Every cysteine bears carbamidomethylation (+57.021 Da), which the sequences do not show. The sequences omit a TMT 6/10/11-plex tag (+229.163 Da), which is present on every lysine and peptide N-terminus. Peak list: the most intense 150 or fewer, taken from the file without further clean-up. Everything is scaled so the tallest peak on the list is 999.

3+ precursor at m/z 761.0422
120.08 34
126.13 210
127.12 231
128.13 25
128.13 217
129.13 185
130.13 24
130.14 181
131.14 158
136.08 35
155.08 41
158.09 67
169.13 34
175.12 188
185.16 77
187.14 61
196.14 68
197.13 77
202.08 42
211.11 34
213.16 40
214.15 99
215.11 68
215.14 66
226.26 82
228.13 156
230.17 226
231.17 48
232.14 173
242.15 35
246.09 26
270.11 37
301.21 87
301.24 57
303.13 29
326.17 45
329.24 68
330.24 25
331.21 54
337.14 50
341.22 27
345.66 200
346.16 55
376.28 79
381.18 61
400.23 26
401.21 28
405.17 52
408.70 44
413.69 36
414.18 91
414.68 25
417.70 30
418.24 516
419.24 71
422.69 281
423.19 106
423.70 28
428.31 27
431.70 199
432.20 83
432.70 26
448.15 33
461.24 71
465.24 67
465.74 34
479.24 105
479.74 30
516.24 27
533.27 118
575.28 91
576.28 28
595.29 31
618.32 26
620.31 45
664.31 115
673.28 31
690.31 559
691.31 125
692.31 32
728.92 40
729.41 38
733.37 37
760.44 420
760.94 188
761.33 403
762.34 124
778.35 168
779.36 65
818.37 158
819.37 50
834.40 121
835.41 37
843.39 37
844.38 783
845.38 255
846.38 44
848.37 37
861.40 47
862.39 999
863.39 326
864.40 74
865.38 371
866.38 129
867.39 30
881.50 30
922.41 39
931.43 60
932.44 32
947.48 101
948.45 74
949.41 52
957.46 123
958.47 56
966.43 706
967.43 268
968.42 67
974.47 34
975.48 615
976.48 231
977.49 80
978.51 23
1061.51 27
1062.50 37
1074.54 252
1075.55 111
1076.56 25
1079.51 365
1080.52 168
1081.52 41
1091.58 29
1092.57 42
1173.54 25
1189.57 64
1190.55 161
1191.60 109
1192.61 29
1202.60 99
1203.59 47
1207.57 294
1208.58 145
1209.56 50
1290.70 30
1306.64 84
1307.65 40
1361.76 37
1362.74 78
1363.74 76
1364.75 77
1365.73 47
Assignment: ACNDATLVQITSNMDSVGR
Estimated probability: 99%
Next best: none found
Modifications: only the fixed ones
Backbone bonds with an ion: 17 of 18
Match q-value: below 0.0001
Source protein: Guanine nucleotide-binding protein subunit beta-4 (GNB4, Q9HAV0)
Position in protein: 24-42
Organism: Homo sapiens
Neutral mass: 2280.105 Da
Residues whose order the peaks leave open: A5-T6
Annotation: y1 at 175.12, y2 at 232.14, y3 at 331.21, y4 at 418.24, y5 at 533.27, y6 at 664.31, y7 at 778.35, y8 at 865.38, y9 at 966.43, y10 at 1079.51, y11 at 1207.57, y12 at 1306.64, b1 at 301.21, b2 at 461.24, b3 at 575.28, b4 at 690.31, b6 at 862.39, b7 at 975.48, b8 at 1074.54, b9 at 1202.60, y1-NH3 at 158.09, y2-NH3 at 215.11, y4-H2O at 400.23, y4-NH3 at 401.21, y5-NH3 at 516.24, y9-NH3 at 949.41, y10-H2O at 1061.51, y11-H2O at 1189.57, y11-NH3 at 1190.55, y11-H2O++ at 595.29, b4-NH3 at 673.28, b6-H2O at 844.38, b7-H2O at 957.46, a6 at 834.40, a7 at 947.48, int. LV-CO at 185.16, int. TL-CO at 187.14, int. TL-H2O at 197.13, int. SN at 202.08, int. LV at 213.16, int. QI-CO at 214.15, int. TL at 215.14, int. VQ at 228.13, int. QI at 242.15, int. NM at 246.09, int. TSN at 303.13, int. LVQ at 341.22, int. SNMD at 448.15, intact tag at 230.17, tag reporter at 126.13, tag reporter at 127.12, tag reporter at 128.13, tag reporter at 128.13, tag reporter at 129.13, tag reporter at 130.13, tag reporter at 130.14, tag reporter at 131.14, intact tag isotope at 231.17, y4 isotope at 419.24, b3 isotope at 576.28, b4 isotope at 691.31, b4 2nd isotope at 692.31, y7 isotope at 779.36, a6 isotope at 835.41, b6-H2O isotope at 845.38, b6-H2O 2nd isotope at 846.38, b6 isotope at 863.39, b6 2nd isotope at 864.40, y8 isotope at 866.38, y8 2nd isotope at 867.39, b7-H2O isotope at 958.47, y9 isotope at 967.43, b7 isotope at 976.48, b7 2nd isotope at 977.49, b8 isotope at 1075.55, b8 2nd isotope at 1076.56, y10 isotope at 1080.52, y10 2nd isotope at 1081.52, b9 isotope at 1203.59, y11 isotope at 1208.58, y12 isotope at 1307.65

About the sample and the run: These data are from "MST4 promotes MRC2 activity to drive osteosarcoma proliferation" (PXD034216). The analysed material came from Homo sapiens. Recorded for this sample: strain: SaOS-2; material: osteosarcoma cells; tmt mix: MST4 overexpression and empty vector control, three replicates each. Digested with trypsin. Mass spectrometer Orbitrap Fusion, fragmentation HCD.